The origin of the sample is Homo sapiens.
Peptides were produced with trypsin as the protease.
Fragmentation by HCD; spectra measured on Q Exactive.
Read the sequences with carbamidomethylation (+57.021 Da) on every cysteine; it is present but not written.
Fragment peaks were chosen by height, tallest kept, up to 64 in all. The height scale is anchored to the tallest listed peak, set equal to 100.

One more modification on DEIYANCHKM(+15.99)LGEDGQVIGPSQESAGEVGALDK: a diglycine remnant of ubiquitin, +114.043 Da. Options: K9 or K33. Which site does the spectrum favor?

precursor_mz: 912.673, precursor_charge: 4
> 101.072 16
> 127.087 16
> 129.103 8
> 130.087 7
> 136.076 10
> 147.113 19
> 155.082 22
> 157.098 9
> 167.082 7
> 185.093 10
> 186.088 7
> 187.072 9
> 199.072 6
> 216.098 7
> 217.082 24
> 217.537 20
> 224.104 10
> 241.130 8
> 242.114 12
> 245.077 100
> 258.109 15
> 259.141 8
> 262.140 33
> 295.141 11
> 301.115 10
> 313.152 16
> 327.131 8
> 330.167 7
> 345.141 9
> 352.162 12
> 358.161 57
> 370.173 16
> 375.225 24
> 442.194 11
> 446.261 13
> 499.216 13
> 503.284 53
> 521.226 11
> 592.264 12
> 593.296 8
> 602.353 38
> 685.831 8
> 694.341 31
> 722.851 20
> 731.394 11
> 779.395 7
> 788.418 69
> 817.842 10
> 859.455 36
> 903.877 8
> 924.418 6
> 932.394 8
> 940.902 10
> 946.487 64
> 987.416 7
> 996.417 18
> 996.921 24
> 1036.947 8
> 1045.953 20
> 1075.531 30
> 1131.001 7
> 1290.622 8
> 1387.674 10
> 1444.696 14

What is seen for y5 at 503.284, y8 at 788.418 and y10 at 946.487 fits K9 and does not fit K33. The position is K9, as in DEIYANCHK(+114.04)M(+15.99)LGEDGQVIGPSQESAGEVGALDK.

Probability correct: 99%
Marked peaks:
m/z 101.072: imm Q
m/z 127.087: internal GP-CO
m/z 129.103: y1-H2O
m/z 130.087: y1-NH3
m/z 136.076: imm Y
m/z 147.113: y1
m/z 155.082: internal GP
m/z 157.098: internal VG
m/z 167.082: internal PS-H2O
m/z 185.093: internal PS
m/z 186.088: internal AN
m/z 187.072: internal GE
m/z 216.098: internal SQ
m/z 217.082: a2
m/z 224.104: internal GPS-H2O
m/z 242.114: internal GPS
m/z 245.077: b2
m/z 258.109: internal QE
m/z 262.140: y2
m/z 295.141: internal PSQ-H2O
m/z 301.115: internal DGQ
m/z 313.152: internal PSQ
m/z 327.131: internal SQE-H2O
m/z 330.167: a3
m/z 345.141: internal SQE
m/z 358.161: b3
m/z 370.173: internal GPSQ
m/z 375.225: y3
m/z 442.194: internal PSQE
m/z 446.261: y4
m/z 503.284: y5
m/z 521.226: b4
m/z 592.264: b5
m/z 593.296: y12-H2O(2+)
m/z 602.353: y6
m/z 685.831: y14-NH3(2+)
m/z 694.341: y14(2+)
m/z 722.851: y15(2+)
m/z 731.394: y7
m/z 779.395: y16(2+)
m/z 788.418: y8
m/z 859.455: y9
m/z 903.877: b14(2+)
m/z 932.394: b15(2+)
m/z 946.487: y10
m/z 987.416: b16-H2O(2+)
m/z 996.417: b16(2+)
m/z 996.921: b16(2+)+i
m/z 1036.947: b17-H2O(2+)
m/z 1045.953: b17(2+)
m/z 1075.531: y11
m/z 1131.001: b19(2+)
m/z 1290.622: y13
m/z 1387.674: y14
m/z 1444.696: y15